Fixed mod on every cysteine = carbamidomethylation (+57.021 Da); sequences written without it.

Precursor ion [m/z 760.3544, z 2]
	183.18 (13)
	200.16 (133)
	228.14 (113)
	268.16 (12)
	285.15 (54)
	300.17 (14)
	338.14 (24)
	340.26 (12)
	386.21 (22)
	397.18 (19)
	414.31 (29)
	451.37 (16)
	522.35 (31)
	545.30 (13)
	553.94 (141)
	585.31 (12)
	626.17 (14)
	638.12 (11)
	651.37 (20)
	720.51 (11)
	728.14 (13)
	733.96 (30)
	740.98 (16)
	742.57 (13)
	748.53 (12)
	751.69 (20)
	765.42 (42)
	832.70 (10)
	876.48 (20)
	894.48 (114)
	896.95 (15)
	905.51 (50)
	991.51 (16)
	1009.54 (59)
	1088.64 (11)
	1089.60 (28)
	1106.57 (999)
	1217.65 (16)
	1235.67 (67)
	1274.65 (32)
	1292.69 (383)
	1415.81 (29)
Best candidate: NLGEPDENEALYR
Estimated probability: 99%
Chemical formula: C64H98N18O25
Calculated monoisotopic mass: 1518.6951 Da
Mass error: -0.5 ppm
Intensity explained: 87%
Backbone bonds with an ion: 9 of 12
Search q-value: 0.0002
Neutral mass: 1518.694 Da
Order taken from the database: N1-L2, A10-L11, Y12-R13
Fragment ions:
1106.57 → y9
1292.69 → y11
553.94 → y9^2
200.16 → a2
894.48 → y7
228.14 → b2
1235.67 → y10
1009.54 → y8
285.15 → b3
765.42 → y6
1274.65 → y11-H2O
522.35 → y4
414.31 → b4
1089.60 → y9-NH3
338.14 → y2
386.21 → a4
651.37 → y5
876.48 → y7-H2O
397.18 → b4-NH3
991.51 → y8-H2O
268.16 → b3-NH3

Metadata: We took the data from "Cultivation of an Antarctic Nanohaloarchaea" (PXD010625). Experimental condition: run type: fraction series; organism: Candidatus Nanohaloarchaeum antarcticus with Halorubrum lacusprofundi (enrichment co-culture); material: cells (whole cell protein extract); extract: SDS-PAGE gel slice, in-gel trypsin digest; fraction: gel slice 95-175 kDa. Digestion enzyme: trypsin. Data were collected on Orbitrap Fusion Lumos. Fragment tolerance: 0.5 m/z.